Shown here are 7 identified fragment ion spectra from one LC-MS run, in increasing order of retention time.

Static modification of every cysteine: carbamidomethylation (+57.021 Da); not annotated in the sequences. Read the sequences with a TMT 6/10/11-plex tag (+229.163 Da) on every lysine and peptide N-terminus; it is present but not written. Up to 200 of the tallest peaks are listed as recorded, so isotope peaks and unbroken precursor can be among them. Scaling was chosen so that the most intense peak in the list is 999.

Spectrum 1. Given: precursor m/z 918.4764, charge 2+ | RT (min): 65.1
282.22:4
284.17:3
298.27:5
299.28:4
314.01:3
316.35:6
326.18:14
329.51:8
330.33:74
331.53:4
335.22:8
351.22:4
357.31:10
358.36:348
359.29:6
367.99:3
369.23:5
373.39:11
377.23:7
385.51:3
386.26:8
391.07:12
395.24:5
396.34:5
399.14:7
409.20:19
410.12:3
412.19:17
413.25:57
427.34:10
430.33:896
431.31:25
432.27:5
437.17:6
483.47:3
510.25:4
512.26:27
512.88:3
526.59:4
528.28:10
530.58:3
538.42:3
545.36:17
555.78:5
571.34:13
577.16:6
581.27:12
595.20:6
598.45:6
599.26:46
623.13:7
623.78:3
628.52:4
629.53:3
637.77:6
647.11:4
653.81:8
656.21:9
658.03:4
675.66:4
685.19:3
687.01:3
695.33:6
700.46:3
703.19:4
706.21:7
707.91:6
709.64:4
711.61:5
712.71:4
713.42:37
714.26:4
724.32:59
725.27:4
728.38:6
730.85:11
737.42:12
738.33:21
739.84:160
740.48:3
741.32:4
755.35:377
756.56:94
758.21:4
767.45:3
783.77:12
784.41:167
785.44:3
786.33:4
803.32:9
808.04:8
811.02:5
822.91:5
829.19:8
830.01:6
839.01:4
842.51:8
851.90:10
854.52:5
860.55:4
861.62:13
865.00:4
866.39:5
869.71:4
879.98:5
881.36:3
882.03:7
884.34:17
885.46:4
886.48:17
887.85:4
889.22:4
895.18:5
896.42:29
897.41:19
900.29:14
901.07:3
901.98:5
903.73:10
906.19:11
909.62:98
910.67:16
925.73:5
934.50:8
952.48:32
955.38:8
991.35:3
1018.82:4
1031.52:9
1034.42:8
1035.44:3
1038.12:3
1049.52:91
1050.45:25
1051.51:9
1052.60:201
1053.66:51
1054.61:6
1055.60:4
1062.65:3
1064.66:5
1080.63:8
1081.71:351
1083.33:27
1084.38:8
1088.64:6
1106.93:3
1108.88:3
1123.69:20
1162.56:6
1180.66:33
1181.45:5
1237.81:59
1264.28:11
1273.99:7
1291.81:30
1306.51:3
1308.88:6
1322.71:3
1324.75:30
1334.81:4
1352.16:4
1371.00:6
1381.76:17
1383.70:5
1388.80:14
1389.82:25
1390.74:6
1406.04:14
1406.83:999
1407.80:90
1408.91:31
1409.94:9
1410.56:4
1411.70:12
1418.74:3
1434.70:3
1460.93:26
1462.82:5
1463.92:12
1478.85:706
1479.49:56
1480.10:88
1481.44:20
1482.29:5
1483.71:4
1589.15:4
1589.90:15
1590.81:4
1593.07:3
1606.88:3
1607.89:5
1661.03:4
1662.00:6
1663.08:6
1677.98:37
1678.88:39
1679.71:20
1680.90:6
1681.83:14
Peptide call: QPGSGGAPAEPLDGPTR - secure
Cleavages seen: 10 of 16
Assigned peaks: 430.33 [y4]; 755.35 [y7]; 1052.60 [y10]; 1123.69 [y11]; 1180.66 [y12]; 1237.81 [y13]; 1324.75 [y14]; 1478.85 [y16]; 739.84 [y16^2]; 358.36 [b1]; 512.26 [b3]; 599.26 [b4]; 713.42 [b6]; 784.41 [b7]; 952.48 [b9]; 1081.71 [b10]; 1291.81 [b12]; 1406.83 [b13]; 413.25 [y4-17]; 738.33 [y7-17]; 1460.93 [y16-18]; 1389.82 [b13-17]; 330.33 [a1]; 909.62 [prec-18^2]; 359.29 [b1 M+1]; 431.31 [y4 M+1]; 714.26 [b6 M+1]; 785.44 [b7 M+1]; 1390.74 [b13-17 M+1]; 1407.80 [b13 M+1]

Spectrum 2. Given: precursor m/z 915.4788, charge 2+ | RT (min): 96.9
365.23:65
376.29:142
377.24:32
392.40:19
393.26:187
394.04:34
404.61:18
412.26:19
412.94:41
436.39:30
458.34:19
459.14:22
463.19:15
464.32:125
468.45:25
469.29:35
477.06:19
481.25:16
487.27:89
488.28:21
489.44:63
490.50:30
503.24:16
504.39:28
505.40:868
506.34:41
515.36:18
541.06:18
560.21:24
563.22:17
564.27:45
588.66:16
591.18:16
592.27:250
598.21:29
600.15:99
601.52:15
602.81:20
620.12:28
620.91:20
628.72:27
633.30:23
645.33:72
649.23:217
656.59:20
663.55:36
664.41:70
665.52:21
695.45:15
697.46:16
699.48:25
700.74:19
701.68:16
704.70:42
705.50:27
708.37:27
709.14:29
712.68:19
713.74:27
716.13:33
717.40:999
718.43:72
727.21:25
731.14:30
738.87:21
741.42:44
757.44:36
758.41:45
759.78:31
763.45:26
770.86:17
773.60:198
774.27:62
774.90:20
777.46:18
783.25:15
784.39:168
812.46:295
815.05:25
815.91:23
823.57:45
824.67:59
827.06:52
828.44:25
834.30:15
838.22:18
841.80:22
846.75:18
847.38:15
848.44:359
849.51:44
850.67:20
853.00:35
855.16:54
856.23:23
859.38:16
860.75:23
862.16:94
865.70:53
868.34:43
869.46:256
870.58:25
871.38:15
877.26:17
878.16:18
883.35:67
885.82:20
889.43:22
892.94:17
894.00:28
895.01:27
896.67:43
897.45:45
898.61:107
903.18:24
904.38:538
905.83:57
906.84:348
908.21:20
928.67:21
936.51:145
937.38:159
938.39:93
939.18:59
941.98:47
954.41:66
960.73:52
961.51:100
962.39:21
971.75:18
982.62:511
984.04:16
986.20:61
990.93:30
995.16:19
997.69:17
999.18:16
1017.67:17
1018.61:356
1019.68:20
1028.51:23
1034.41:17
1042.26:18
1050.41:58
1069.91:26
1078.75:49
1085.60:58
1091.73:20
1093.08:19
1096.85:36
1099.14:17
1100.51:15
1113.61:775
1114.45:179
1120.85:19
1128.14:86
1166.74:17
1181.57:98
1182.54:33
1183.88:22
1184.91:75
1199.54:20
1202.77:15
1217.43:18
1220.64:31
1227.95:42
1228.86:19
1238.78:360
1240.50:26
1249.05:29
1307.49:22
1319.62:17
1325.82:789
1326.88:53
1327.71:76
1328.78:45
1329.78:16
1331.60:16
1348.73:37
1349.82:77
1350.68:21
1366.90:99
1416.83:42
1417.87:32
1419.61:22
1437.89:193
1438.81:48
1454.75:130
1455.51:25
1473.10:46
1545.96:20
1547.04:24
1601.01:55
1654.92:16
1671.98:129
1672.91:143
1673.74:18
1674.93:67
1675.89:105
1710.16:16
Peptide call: YAQGYGLMPDEK - secure
Cleavages seen: 10 of 11
Assigned peaks: 376.29 [y1]; 505.40 [y2]; 717.40 [y4]; 848.44 [y5]; 961.51 [y6]; 1018.61 [y7]; 1181.57 [y8]; 1238.78 [y9]; 1366.90 [y10]; 1437.89 [y11]; 393.26 [b1]; 464.32 [b2]; 592.27 [b3]; 649.23 [b4]; 812.46 [b5]; 869.46 [b6]; 982.62 [b7]; 1113.61 [b8]; 1325.82 [b10]; 1454.75 [b11]; 487.27 [y2-18]; 1220.64 [y9-18]; 1348.73 [y10-18]; 365.23 [a1]; 436.39 [a2]; 784.39 [a5]; 906.84 [prec-18^2]; 377.24 [y1 M+1]; 506.34 [y2 M+1]; 718.43 [y4 M+1]; 849.51 [y5 M+1]; 870.58 [b6 M+1]; 962.39 [y6 M+1]; 1019.68 [y7 M+1]; 1114.45 [b8 M+1]; 1182.54 [y8 M+1]; 1326.88 [b10 M+1]; 1438.81 [y11 M+1]

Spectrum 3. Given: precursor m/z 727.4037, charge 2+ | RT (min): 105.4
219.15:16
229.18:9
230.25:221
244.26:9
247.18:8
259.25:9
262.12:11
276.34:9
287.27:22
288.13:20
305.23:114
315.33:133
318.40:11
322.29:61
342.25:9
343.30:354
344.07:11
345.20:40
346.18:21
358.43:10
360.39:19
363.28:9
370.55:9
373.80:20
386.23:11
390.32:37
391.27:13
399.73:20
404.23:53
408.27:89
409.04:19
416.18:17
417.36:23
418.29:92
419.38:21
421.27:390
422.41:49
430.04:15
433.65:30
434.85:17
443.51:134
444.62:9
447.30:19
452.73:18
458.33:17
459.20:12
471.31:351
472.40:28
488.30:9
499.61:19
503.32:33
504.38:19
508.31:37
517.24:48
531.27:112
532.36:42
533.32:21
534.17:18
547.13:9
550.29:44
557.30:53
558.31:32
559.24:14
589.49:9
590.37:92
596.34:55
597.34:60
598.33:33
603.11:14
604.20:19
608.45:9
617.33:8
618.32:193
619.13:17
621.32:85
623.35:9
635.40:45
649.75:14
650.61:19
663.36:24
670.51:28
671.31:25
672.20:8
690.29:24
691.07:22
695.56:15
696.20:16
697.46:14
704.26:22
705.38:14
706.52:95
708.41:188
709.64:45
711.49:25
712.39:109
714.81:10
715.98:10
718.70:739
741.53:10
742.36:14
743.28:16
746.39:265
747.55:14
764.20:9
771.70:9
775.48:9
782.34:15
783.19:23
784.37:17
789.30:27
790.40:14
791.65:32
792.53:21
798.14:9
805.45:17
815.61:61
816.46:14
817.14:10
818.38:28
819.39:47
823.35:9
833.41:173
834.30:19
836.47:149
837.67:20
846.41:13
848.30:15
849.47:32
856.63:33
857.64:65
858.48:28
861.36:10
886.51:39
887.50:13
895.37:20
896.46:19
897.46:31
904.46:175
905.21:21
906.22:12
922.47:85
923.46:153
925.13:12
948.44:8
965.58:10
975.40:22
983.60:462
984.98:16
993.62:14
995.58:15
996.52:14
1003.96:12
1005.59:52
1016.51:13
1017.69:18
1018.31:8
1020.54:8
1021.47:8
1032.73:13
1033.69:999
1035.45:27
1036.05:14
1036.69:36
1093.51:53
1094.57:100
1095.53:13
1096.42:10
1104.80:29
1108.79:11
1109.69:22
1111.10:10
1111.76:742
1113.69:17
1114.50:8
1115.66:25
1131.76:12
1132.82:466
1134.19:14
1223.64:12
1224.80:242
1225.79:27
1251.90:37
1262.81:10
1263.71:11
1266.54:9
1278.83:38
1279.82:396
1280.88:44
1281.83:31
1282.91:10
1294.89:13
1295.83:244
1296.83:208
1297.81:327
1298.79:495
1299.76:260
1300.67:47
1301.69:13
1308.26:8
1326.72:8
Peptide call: LQFQSAEVFR - secure
Cleavages seen: 9 of 9
Assigned peaks: 322.29 [y2]; 421.27 [y3]; 550.29 [y4]; 621.32 [y5]; 708.41 [y6]; 836.47 [y7]; 983.60 [y8]; 1111.76 [y9]; 343.30 [b1]; 471.31 [b2]; 618.32 [b3]; 746.39 [b4]; 833.41 [b5]; 904.46 [b6]; 1033.69 [b7]; 1132.82 [b8]; 1279.82 [b9]; 305.23 [y2-17]; 404.23 [y3-17]; 818.38 [y7-18]; 819.39 [y7-17]; 1093.51 [y9-18]; 1094.57 [y9-17]; 815.61 [b5-18]; 886.51 [b6-18]; 1115.66 [b8-17]; 315.33 [a1]; 443.51 [a2]; 590.37 [a3]; 718.70 [prec-18^2]; 422.41 [y3 M+1]; 472.40 [b2 M+1]; 619.13 [b3 M+1]; 747.55 [b4 M+1]; 816.46 [b5-18 M+1]; 834.30 [b5 M+1]; 887.50 [b6-18 M+1]; 1095.53 [y9-17 M+1]; 1280.88 [b9 M+1]

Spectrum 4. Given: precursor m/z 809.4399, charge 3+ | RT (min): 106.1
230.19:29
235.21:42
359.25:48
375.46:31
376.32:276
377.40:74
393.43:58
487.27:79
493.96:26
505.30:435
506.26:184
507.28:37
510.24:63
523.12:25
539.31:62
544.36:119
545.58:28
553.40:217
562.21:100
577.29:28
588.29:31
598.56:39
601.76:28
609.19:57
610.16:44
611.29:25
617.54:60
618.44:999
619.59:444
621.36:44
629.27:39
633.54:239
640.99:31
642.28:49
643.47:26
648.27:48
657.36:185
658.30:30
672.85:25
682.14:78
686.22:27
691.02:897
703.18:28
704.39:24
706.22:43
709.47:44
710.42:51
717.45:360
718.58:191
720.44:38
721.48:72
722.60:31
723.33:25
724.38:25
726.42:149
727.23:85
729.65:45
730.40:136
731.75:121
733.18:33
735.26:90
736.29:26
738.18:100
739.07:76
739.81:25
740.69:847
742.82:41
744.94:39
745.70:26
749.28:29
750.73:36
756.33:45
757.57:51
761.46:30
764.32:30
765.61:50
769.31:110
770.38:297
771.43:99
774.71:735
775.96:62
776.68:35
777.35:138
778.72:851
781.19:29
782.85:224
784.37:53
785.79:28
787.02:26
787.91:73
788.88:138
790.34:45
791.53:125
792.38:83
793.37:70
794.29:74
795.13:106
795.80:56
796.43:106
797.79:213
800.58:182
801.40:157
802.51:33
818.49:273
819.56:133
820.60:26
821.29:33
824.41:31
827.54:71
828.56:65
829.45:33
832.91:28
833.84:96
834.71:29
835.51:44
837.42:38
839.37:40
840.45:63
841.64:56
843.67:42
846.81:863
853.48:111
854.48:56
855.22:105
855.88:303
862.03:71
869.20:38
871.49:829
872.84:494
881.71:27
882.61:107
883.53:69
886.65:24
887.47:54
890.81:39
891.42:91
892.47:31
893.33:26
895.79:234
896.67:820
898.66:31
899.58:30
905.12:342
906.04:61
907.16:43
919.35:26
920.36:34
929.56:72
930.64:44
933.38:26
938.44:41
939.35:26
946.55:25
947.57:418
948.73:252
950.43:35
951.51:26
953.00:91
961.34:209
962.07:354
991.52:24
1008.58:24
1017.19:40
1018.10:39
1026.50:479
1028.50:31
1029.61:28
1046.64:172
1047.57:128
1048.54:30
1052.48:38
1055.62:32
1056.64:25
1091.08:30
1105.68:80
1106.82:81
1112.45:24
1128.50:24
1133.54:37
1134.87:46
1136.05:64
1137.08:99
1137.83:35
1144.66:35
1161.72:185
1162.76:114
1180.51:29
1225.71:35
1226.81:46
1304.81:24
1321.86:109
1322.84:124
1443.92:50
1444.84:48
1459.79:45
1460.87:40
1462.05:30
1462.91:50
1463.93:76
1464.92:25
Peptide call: EQGLLTPHCDVETVLEK - secure
Cleavages seen: 12 of 16
Assigned peaks: 376.32 [y1]; 505.30 [y2]; 618.44 [y3]; 717.45 [y4]; 818.49 [y5]; 947.57 [y6]; 1046.64 [y7]; 1161.72 [y8]; 778.72 [y11^2]; 657.36 [b4]; 770.38 [b5]; 871.49 [b6]; 1105.68 [b8]; 553.40 [b8^2]; 633.54 [b9^2]; 691.02 [b10^2]; 740.69 [b11^2]; 855.88 [b13^2]; 905.12 [b14^2]; 1026.50 [b16^2]; 800.58 [y5-18]; 929.56 [y6-18]; 853.48 [b6-18]; 544.36 [b3 or b8-18^2]; 377.40 [y1 M+1]; 506.26 [y2 M+1]; 619.59 [y3 M+1]; 658.30 [b4 M+1]; 718.58 [y4 M+1]; 771.43 [b5 M+1]; 819.56 [y5 M+1]; 930.64 [y6-18 M+1]; 948.73 [y6 M+1]; 1047.57 [y7 M+1]; 1162.76 [y8 M+1]

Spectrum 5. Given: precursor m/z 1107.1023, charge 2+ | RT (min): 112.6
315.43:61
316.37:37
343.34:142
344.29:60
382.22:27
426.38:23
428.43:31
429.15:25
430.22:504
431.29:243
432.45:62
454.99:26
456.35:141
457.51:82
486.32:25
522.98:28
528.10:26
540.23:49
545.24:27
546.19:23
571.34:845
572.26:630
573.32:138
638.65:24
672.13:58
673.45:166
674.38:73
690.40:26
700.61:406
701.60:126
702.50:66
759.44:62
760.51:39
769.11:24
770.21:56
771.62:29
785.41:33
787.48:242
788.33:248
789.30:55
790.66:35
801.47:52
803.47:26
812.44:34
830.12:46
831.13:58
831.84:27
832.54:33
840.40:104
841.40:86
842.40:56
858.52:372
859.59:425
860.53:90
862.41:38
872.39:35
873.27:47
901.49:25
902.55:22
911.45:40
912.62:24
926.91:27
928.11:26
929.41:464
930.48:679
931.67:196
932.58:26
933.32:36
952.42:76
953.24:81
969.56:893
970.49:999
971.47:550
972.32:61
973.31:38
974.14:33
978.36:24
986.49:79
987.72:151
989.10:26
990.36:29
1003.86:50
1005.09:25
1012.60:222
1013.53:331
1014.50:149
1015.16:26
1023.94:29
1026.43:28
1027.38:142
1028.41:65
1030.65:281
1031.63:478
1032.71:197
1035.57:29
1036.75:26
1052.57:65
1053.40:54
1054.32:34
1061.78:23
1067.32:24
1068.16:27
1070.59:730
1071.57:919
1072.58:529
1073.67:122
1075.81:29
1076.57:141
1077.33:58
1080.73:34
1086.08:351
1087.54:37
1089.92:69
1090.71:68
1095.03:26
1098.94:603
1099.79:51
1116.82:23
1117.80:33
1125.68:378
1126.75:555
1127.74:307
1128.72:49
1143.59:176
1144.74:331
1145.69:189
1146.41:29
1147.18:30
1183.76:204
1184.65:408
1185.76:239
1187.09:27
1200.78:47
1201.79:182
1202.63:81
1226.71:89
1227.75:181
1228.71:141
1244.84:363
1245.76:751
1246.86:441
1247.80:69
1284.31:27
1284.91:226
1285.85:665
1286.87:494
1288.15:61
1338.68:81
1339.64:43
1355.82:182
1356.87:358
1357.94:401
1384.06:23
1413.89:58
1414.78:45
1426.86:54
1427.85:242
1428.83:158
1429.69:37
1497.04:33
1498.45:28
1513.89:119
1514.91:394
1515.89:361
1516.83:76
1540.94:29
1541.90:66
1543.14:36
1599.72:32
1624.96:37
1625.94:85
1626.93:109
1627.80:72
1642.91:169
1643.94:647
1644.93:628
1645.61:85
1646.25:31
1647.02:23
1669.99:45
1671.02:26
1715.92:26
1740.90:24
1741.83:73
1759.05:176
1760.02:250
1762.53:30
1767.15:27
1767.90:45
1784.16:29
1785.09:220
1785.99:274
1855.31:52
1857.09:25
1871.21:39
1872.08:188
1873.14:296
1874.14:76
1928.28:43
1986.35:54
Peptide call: IIDESAATITPAQGADAALR - secure
Cleavages seen: 15 of 19
Assigned peaks: 430.22 [y4]; 545.24 [y5]; 673.45 [y7]; 801.47 [y8]; 872.39 [y9]; 969.56 [y10]; 1070.59 [y11]; 1183.76 [y12]; 1284.91 [y13]; 1355.82 [y14]; 1426.86 [y15]; 1513.89 [y16]; 1642.91 [y17]; 343.34 [b1]; 456.35 [b2]; 571.34 [b3]; 700.61 [b4]; 787.48 [b5]; 858.52 [b6]; 929.41 [b7]; 1030.65 [b8]; 1143.59 [b9]; 1244.84 [b10]; 1540.94 [b13]; 1052.57 [y11-18]; 1338.68 [y14-17]; 840.40 [b6-18]; 911.45 [b7-18]; 1012.60 [b8-18]; 1125.68 [b9-18]; 1226.71 [b10-18]; 428.43 [a2]; 759.44 [a5]; 901.49 [a7]; 1098.94 [prec-17^2]; 674.38 [y7 M+1]; 701.60 [b4 M+1]; 912.62 [b7-18 M+1]; 1053.40 [y11-18 M+1]; 1339.64 [y14-17 M+1]

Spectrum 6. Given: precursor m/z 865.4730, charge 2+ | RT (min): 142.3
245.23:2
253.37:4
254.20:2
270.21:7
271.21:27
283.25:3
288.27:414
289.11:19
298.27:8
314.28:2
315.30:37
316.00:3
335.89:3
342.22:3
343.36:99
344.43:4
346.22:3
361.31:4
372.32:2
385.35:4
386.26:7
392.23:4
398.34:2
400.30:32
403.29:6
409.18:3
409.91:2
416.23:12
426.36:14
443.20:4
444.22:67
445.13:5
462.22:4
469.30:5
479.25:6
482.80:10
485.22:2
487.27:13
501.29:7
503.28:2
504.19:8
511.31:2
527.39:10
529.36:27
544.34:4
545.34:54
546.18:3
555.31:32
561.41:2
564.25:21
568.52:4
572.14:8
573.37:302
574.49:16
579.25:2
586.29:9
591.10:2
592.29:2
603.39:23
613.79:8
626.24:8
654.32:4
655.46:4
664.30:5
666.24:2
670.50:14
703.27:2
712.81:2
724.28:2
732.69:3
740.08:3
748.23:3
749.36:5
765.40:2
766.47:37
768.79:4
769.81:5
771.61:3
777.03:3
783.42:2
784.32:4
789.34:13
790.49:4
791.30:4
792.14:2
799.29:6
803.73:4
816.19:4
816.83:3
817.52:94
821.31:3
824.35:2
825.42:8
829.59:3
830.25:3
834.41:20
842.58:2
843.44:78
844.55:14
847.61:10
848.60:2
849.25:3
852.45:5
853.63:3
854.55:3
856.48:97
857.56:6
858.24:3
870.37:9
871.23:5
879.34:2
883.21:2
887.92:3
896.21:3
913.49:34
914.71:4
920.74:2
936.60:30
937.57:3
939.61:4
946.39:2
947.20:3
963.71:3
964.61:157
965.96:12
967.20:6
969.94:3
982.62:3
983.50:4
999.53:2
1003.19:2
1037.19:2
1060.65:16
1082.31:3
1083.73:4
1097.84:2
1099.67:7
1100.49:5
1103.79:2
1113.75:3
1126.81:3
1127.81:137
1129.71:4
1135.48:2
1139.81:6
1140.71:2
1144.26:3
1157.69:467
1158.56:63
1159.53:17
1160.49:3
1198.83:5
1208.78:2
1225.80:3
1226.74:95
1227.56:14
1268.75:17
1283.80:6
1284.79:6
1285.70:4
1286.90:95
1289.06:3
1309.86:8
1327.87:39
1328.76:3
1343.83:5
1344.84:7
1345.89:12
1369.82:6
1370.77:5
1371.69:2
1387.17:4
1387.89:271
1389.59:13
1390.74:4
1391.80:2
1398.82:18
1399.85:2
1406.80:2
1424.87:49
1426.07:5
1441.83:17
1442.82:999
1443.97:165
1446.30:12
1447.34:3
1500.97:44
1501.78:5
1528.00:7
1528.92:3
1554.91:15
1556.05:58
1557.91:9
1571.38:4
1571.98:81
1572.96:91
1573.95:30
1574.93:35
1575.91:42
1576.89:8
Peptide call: LTEPFFYVTDIR - secure
Cleavages seen: 10 of 11
Assigned peaks: 288.27 [y2]; 603.39 [y5]; 766.47 [y6]; 913.49 [y7]; 1157.69 [y9]; 1286.90 [y10]; 1387.89 [y11]; 343.36 [b1]; 573.37 [b3]; 817.52 [b5]; 964.61 [b6]; 1127.81 [b7]; 1226.74 [b8]; 1327.87 [b9]; 1442.82 [b10]; 1556.05 [b11]; 271.21 [y2-17]; 555.31 [b3-18]; 1424.87 [b10-18]; 315.30 [a1]; 545.34 [a3]; 936.60 [a6]; 856.48 [prec-18^2]; 574.49 [b3 M+1]; 1158.56 [y9 M+1]; 1227.56 [b8 M+1]; 1328.76 [b9 M+1]; 1426.07 [b10-18 M+1]; 1443.97 [b10 M+1]

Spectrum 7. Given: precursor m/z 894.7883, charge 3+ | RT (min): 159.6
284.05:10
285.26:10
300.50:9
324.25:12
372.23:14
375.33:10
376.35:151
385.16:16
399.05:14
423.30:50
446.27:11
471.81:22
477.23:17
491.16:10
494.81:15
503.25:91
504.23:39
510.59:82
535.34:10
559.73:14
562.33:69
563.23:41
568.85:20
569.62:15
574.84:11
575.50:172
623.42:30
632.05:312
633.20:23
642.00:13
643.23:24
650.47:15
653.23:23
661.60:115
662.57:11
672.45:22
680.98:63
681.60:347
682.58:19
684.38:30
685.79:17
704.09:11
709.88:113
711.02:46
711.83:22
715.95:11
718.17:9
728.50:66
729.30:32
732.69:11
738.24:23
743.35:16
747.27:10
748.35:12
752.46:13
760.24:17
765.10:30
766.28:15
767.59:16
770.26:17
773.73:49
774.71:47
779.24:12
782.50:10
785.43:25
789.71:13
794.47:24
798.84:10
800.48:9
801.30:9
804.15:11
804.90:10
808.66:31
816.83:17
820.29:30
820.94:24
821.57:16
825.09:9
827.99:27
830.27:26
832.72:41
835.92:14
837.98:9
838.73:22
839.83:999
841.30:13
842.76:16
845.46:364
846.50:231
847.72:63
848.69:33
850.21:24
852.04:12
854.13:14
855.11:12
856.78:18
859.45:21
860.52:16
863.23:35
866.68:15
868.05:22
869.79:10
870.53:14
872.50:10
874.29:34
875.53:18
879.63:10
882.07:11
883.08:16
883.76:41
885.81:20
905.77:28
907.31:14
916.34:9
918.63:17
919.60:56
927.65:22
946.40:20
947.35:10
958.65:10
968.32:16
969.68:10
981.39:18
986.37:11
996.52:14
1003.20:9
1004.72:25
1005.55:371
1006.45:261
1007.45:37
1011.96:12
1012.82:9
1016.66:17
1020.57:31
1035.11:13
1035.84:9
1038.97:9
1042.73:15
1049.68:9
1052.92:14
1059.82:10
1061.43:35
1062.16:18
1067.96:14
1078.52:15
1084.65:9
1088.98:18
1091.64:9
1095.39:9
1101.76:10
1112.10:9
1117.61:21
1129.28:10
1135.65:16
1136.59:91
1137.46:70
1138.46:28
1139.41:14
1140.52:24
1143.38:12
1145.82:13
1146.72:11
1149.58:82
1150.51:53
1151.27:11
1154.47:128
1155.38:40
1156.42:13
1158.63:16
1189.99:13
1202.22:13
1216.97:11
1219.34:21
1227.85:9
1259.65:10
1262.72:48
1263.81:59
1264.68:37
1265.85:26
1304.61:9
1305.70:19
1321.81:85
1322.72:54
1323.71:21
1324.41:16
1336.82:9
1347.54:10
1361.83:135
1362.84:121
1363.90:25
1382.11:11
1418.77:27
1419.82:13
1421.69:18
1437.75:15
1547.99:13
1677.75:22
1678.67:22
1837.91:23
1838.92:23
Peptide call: LEQQYEELVGQMCPWWK - secure
Cleavages seen: 11 of 16
Assigned peaks: 376.35 [y1]; 562.33 [y2]; 845.46 [y4]; 423.30 [y4^2]; 1005.55 [y5]; 503.25 [y5^2]; 1136.59 [y6]; 568.85 [y6^2]; 1321.81 [y8]; 661.60 [y8^2]; 728.50 [b4]; 1020.57 [b6]; 1149.58 [b7]; 575.50 [b7^2]; 1262.72 [b8]; 632.05 [b8^2]; 1361.83 [b9]; 681.60 [b9^2]; 1418.77 [b10]; 709.88 [b10^2]; 839.83 [b12^2]; 1837.91 [b13]; 919.60 [b13^2]; 1154.47 [b16^2]; 672.45 [b9-18^2]; 729.30 [b4 M+1]; 846.50 [y4 M+1]; 1006.45 [y5 M+1]; 1137.46 [y6 M+1]; 1150.51 [b7 M+1]; 1322.72 [y8 M+1]; 1362.84 [b9 M+1]; 1419.82 [b10 M+1]; 1838.92 [b13 M+1]

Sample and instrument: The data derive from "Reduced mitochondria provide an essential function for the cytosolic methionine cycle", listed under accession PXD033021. The sample was obtained from Paratrimastix pyriformis. Sample details: material: cells; tmt channels: differential centrifugation subcellular fractions (LOPIT). The protease here was trypsin. Instrument and fragmentation method: Orbitrap Fusion, CID. MS2 resolution: low (0.5 m/z tolerance).